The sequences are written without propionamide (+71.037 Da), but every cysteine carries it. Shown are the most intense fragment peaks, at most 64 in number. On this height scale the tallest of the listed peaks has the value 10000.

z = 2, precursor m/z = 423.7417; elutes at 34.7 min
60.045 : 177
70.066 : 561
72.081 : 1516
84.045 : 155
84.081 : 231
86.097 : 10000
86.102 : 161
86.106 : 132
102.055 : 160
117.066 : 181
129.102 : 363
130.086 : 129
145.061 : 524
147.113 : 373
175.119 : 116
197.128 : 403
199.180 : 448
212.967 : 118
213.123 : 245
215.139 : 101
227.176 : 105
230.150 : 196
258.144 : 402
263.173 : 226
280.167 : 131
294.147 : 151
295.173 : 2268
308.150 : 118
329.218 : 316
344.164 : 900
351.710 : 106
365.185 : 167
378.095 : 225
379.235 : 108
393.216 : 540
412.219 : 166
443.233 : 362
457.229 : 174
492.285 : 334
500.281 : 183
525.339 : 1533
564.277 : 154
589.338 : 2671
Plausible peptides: {"SGLPVM(ox)VK": 0.99}
Molecular formula: C37H67N9O11S | Precursor error: +0.9 ppm | Explained intensity: 88% | Backbone bonds with an ion: 5 of 7 | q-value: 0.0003 | Residues the ladder does not order: S1-G2, M6-V7
Marked peaks: {"147.113": "y1", "393.216": "y3", "492.285": "y4", "589.338": "y5", "295.173": "y5²⁺", "351.710": "y6²⁺", "145.061": "b2", "258.144": "b3", "129.102": "y1-H2O", "130.086": "y1-NH3", "329.218": "y3-CH4SO", "525.339": "y5-CH4SO", "263.173": "y5-CH4SO²⁺", "60.045": "a1", "117.066": "a2", "230.150": "a3", "197.128": "internal PV", "344.164": "internal PVM(ox)", "443.233": "internal PVM(ox)V", "70.066": "Imm-P", "72.081": "Imm-V", "84.081": "Imm-K-NH3", "86.097": "Imm-L/I"}

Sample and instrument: The sample was taken from Bos taurus. Recorded for this sample: strain: German Holstein; material: kidney cortex and medulla; medium: total mixed ration, 15% crude protein. The digesting enzyme was trypsin. Measurements were performed with Q Exactive HF as the instrument.